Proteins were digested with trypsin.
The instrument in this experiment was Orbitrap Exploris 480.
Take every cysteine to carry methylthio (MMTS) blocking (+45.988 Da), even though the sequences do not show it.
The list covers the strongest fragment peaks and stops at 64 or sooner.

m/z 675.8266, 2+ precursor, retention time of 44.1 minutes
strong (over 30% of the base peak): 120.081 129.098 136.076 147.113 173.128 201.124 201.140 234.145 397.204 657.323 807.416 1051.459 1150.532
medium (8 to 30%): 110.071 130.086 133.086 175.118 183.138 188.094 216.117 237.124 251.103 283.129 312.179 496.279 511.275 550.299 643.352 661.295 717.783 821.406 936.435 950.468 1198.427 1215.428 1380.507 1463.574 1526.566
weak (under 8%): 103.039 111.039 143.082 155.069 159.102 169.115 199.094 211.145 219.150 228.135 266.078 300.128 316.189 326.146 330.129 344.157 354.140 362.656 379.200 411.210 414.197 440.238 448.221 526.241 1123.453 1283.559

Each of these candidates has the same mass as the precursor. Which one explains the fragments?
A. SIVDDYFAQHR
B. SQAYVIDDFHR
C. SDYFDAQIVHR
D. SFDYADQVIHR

Selected: A, SIVDDYFAQHR. Matched ions (b and y): 10 for A, 2 for B, 2 for C and 2 for D.

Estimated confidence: 99%
Ions assigned: 110.07 is immonium H; 120.08 is immonium F; 136.08 is immonium Y; 173.13 is a2; 175.12 is y1; 201.12 is b2; 312.18 is y2; 330.13 is int VDD; 411.21 is y6++; 440.24 is y3; 511.28 is y4; 821.41 is y6; 936.44 is y7; 1051.46 is y8; 1150.53 is y9